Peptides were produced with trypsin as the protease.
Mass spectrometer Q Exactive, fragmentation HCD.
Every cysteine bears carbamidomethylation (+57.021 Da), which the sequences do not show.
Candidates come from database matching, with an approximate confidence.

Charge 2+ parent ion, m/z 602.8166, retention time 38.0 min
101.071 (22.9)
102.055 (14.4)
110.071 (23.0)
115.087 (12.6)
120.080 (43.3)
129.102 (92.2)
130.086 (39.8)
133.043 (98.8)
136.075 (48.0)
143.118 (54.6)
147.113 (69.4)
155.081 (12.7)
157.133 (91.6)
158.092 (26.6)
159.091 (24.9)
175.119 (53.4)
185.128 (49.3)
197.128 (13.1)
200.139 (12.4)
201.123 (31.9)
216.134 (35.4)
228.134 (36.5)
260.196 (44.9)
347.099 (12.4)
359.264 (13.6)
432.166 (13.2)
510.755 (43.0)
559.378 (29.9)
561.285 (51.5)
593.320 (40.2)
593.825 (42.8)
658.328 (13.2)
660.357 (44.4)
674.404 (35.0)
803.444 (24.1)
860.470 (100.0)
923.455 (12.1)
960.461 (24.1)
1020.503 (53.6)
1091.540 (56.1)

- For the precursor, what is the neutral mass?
  From (m/z − 1.00728) × 2 we get 1203.619 Da.

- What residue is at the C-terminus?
  K, that is, lysine.

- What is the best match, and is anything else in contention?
  IACGEDSLVIK (99%)

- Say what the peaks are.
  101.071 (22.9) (unassigned)
102.055 (14.4) (imm(E))
110.071 (23.0) (unassigned)
115.087 (12.6) (unassigned)
120.080 (43.3) (unassigned)
129.102 (92.2) (y1-H2O)
130.086 (39.8) (y1-NH3)
133.043 (98.8) (imm(C(cam)))
136.075 (48.0) (unassigned)
143.118 (54.6) (unassigned)
147.113 (69.4) (y1)
155.081 (12.7) (unassigned)
157.133 (91.6) (a2)
158.092 (26.6) (unassigned)
159.091 (24.9) (unassigned)
175.119 (53.4) (unassigned)
185.128 (49.3) (b2)
197.128 (13.1) (unassigned)
200.139 (12.4) (unassigned)
201.123 (31.9) (internal SL)
216.134 (35.4) (unassigned)
228.134 (36.5) (unassigned)
260.196 (44.9) (y2)
347.099 (12.4) (internal CGE)
359.264 (13.6) (y3)
432.166 (13.2) (unassigned)
510.755 (43.0) (y9 2+)
559.378 (29.9) (y5)
561.285 (51.5) (unassigned)
593.320 (40.2) (unassigned)
593.825 (42.8) (unassigned)
658.328 (13.2) (unassigned)
660.357 (44.4) (unassigned)
674.404 (35.0) (y6)
803.444 (24.1) (y7)
860.470 (100.0) (y8)
923.455 (12.1) (unassigned)
960.461 (24.1) (unassigned)
1020.503 (53.6) (y9)
1091.540 (56.1) (y10)

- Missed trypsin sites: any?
  Missed cleavages: none.

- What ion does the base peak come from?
  Assignment for m/z 860.470: y8, i.e. the last 8 residues (GEDSLVIK), charge 1+.

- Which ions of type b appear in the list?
  b2.

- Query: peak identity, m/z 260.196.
  At m/z 260.196: y2, corresponding to the last 2 residues (IK), charge 1+.